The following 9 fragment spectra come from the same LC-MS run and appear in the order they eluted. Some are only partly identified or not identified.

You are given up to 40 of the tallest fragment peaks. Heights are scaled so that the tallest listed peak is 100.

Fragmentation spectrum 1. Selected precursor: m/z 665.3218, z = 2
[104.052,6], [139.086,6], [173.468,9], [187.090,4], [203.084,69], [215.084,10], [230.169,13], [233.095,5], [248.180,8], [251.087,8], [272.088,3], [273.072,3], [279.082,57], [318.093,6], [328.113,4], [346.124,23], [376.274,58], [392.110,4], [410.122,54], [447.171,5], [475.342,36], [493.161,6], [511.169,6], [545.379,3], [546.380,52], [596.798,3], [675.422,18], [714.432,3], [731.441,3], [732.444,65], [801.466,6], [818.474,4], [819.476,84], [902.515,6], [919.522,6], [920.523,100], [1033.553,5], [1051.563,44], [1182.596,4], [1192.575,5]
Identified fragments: immonium M at 104.052, b2-CH4SO at 215.084, intact tag at 230.169, MT internal at 233.095, a2 at 251.087, b2 at 279.082, b3-CH4SO at 346.124, y1 at 376.274, b3-H2O at 392.110, b3 at 410.122, b4-CH4SO at 447.171, y2 at 475.342, b4-H2O at 493.161, b4 at 511.169, y3 at 546.380, y4 at 675.422, y5-H2O at 714.432, y5 at 732.444, y6-H2O at 801.466, y6 at 819.476, y7-H2O at 902.515, y7 at 920.523, y8-H2O at 1033.553, y8 at 1051.563, y9 at 1182.596
ID: M[Oxidation]MMTSGEAVK[TMT6plex]
Estimated confidence: 0.90
Also possible: MM[Oxidation]MTSGEAVK[TMT6plex] 0.10

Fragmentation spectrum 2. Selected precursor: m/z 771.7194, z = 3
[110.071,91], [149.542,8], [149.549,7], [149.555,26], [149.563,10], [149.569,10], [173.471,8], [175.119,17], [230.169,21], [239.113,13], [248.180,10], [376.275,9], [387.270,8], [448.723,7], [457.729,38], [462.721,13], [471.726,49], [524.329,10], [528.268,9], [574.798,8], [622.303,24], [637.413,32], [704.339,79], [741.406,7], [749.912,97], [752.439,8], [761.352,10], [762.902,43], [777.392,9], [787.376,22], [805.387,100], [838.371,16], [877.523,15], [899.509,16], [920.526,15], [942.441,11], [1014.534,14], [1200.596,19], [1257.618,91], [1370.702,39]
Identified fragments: immonium H at 110.071, y1 at 175.119, intact tag at 230.169, TH internal at 239.113, y3 at 387.270, b7-H2O++ at 462.721, b7++ at 471.726, y4 at 524.329, b8++ at 528.268, y5 at 637.413, b5 at 704.339, y6 at 752.439, a6 at 777.392, b6-H2O at 787.376, b6 at 805.387, b14++ at 838.371, y7 at 899.509, b7 at 942.441, y8 at 1014.534, y10 at 1200.596, y11 at 1257.618, y12 at 1370.702
ID: [TMT6plex]-STNGDTHLGGEDFDIHLVR at M+1
Estimated confidence: 0.99

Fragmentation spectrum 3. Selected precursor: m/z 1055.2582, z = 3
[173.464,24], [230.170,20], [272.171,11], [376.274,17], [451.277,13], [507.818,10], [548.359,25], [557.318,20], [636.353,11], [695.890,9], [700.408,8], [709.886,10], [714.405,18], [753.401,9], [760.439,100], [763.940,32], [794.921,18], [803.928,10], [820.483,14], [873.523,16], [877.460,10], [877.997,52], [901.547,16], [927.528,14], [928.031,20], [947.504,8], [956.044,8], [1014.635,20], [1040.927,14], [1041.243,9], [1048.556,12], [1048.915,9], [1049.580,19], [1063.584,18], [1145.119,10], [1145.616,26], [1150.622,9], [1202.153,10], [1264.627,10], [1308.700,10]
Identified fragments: intact tag at 230.170, y1 at 376.274, b5++ at 507.818, y3 at 548.359, b9++ at 714.405, y5 at 760.439, b10++ at 763.940, b11++ at 820.483, y6 at 873.523, b12++ at 877.997, b13++ at 927.528, b13++ isotope at 928.031, b14++ at 956.044, b5 at 1014.635, parent-NH3+++ at 1048.915, b16++ at 1063.584, b17++ at 1145.119, b17++ isotope at 1145.616, y8 at 1150.622, y10 at 1308.700
ID: [TMT6plex]-GEQLK[TMT6plex]PGC[Carbamidomethyl]VVIDVGTNYIPDATK[TMT6plex] at M+2
Estimated confidence: 0.90
Also possible: [TMT6plex]-GEQK[TMT6plex]LPGC[Carbamidomethyl]VVIDVGTNYIPDATK[TMT6plex] at M+2 0.05

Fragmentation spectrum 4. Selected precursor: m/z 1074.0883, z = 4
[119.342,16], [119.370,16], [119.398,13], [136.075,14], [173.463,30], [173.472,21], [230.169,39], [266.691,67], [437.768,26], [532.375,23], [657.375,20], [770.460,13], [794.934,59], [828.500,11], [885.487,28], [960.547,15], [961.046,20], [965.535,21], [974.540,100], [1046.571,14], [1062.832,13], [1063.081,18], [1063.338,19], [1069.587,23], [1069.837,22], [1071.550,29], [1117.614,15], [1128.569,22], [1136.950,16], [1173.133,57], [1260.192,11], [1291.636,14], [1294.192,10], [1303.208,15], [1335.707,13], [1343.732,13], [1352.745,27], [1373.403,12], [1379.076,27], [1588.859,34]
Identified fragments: immonium Y at 136.075, intact tag at 230.169, y2++ at 266.691, y5++ at 437.768, y2 at 532.375, b4 at 657.375, b5 at 770.460, y13++ at 794.934, b6 at 885.487, b14-H2O++ at 965.535, b14++ at 974.540, y7 at 1046.571, parent-NH3++++ at 1069.587, parent-NH3++++ isotope at 1069.837, b8 at 1071.550, y8 at 1117.614, b9 at 1128.569, y21++ at 1173.133, b10 at 1291.636, b21-H2O++ at 1294.192, b21++ at 1303.208, y10 at 1335.707, b22-H2O++ at 1343.732, b22++ at 1352.745, b34+++ at 1373.403, y13 at 1588.859
ID: [TMT6plex]-GQLELDADGYVVTK[TMT6plex]PGTTLTSVPGVFAAGDVQDK[TMT6plex]R at M+1
Estimated confidence: 0.90

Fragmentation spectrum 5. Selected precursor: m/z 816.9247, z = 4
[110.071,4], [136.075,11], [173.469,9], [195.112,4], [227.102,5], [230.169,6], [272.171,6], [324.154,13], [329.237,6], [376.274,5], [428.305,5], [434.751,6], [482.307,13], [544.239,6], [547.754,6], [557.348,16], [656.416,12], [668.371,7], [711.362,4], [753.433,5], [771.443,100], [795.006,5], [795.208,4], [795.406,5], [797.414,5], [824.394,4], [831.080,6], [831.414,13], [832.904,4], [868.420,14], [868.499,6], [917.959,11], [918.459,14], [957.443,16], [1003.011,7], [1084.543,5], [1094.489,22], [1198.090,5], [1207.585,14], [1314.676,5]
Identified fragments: immonium H at 110.071, immonium Y at 136.075, PP internal at 195.112, PE internal at 227.102, intact tag at 230.169, y2 at 272.171, PPE internal at 324.154, b1 at 329.237, b2 at 428.305, y4 at 482.307, PPEYG internal at 544.239, y9++ at 547.754, b3 at 557.348, b4 at 656.416, y6 at 668.371, y12++ at 711.362, b5-H2O at 753.433, b5 at 771.443, y7 at 797.414, y14-NH3++ at 824.394, y22+++ at 831.080, y22+++ isotope at 831.414, y14++ at 832.904, y15++ at 868.420, b6 at 868.499, y16++ at 917.959, y16++ isotope at 918.459, y8 at 957.443, y18++ at 1003.011, y19++ at 1084.543, y10 at 1207.585, b10 at 1314.676
ID: [TMT6plex]-VVEVDPPEYGIVAQDTIIHC[Carbamidomethyl]EGEPIPR at M+3
Estimated confidence: 0.99

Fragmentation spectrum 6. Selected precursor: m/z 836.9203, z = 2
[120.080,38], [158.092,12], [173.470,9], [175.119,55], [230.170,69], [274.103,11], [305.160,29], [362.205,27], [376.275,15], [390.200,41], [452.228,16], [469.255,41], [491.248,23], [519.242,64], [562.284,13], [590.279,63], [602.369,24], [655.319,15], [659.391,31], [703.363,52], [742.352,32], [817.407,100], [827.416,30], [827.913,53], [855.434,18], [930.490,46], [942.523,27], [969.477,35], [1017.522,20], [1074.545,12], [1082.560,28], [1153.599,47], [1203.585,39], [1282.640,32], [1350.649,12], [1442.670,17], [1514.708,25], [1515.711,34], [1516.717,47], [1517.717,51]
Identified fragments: immonium F at 120.080, y1-NH3 at 158.092, y1 at 175.119, intact tag at 230.170, SGE internal at 274.103, y2-NH3 at 305.160, a1 at 362.205, b1 at 390.200, y3-NH3 at 452.228, y3 at 469.255, a2 at 491.248, b2 at 519.242, a3 at 562.284, b3 at 590.279, y5 at 655.319, b4 at 703.363, y6 at 742.352, b5 at 817.407, parent-H2O++ at 827.416, parent-NH3++ at 827.913, y7 at 855.434, b6 at 930.490, y8 at 969.477, b7 at 1017.522, b8 at 1074.545, y9 at 1082.560, y10 at 1153.599, b9 at 1203.585, y11 at 1282.640, b10 at 1350.649
ID: [TMT6plex]-C[Carbamidomethyl]EALNISGEFFR at M+1
Estimated confidence: 0.99

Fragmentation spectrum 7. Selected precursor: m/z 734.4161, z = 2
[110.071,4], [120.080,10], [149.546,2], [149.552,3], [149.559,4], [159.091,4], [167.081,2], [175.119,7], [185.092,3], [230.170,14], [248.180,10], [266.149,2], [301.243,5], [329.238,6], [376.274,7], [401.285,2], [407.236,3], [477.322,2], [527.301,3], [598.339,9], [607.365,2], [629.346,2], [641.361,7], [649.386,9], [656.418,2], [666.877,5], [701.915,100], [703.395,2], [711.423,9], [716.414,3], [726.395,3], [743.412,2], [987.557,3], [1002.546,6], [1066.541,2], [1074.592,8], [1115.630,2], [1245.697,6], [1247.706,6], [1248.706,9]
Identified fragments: immonium F at 120.080, y1 at 175.119, intact tag at 230.170, a1 at 301.243, b1 at 329.238, y3 at 401.285, parent-CH4SO++ at 701.915, b5-CH4SO at 703.395, y9-CH4SO at 987.557, b8-CH4SO at 1002.546, b8 at 1066.541, y10-CH4SO at 1074.592, b9-CH4SO at 1115.630
ID: [TMT6plex]-VSGM[Oxidation]FLGEILR at M+1
Estimated confidence: 0.35

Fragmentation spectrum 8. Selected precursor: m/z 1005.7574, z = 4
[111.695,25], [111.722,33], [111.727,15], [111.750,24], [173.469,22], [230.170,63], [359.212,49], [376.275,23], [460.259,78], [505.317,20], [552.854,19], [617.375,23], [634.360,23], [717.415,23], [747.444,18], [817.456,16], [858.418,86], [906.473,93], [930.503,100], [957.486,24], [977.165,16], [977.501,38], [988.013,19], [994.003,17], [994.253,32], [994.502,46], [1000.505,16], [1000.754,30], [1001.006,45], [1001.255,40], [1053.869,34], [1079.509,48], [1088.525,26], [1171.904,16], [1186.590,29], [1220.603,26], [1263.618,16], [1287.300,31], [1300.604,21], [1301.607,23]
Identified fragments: intact tag at 230.170, b1 at 359.212, y1 at 376.275, b2 at 460.259, y2 at 505.317, y5++ at 552.854, y6++ at 617.375, y3 at 634.360, y8++ at 717.415, y4 at 747.444, y10++ at 817.456, b5 at 858.418, y18+++ at 906.473, y12++ at 930.503, b6 at 957.486, y20+++ at 977.165, y20+++ isotope at 977.501, y13++ at 988.013, parent-H2O++++ at 1000.505, parent-NH3++++ at 1000.754, parent-NH3++++ isotope at 1001.006, parent-NH3++++ 2nd isotope at 1001.255, y22+++ at 1053.869, b15++ at 1079.509, b7 at 1088.525, y25+++ at 1186.590, b9 at 1300.604, b9 isotope at 1301.607
ID: [TMT6plex]-ETPWDVMPDLYFYRDPEAEAEEK[TMT6plex]IEEK[TMT6plex] at M+3
Estimated confidence: 0.99

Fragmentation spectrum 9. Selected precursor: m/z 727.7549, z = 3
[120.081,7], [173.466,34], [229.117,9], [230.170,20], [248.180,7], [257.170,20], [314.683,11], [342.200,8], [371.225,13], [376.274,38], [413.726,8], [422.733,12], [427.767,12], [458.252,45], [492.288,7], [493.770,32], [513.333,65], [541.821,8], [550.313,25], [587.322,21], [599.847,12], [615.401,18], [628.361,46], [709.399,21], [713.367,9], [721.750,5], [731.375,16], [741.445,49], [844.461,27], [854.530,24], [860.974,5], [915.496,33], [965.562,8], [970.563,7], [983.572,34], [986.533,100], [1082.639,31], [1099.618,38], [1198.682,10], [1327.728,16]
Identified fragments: VE internal at 229.117, intact tag at 230.170, y2++ at 257.170, y3++ at 314.683, IVE internal at 342.200, y4++ at 371.225, y1 at 376.274, y5++ at 427.767, y6++ at 492.288, y2 at 513.333, y7++ at 541.821, b3 at 587.322, y3 at 628.361, b5-H2O at 713.367, parent-H2O+++ at 721.750, b5 at 731.375, y4 at 741.445, b6 at 844.461, y5 at 854.530, b7 at 915.496, y6-H2O at 965.562, y6 at 983.572, b8 at 986.533, y7 at 1082.639, b9 at 1099.618, b10 at 1198.682, b11 at 1327.728
ID: [TMT6plex]-LEN[Deamidated]GSLAAIVEIIDHK[TMT6plex]
Estimated confidence: 0.95

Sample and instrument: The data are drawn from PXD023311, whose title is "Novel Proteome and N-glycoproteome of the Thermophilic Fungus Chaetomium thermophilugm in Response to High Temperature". The sample comes from Thermochaetoides thermophila. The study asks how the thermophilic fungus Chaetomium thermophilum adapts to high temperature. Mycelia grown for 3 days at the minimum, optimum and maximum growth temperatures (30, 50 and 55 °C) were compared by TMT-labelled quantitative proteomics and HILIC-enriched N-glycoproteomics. The sample: strain: CGMCC 3.17990; material: mycelium; medium: CCM medium; time: 3 days growth; temperature: 30, 50 and 55 °C mixed in one TMT set; fraction: 7. Enzyme used for proteolysis: trypsin. Acquisition: HCD on Q Exactive Plus.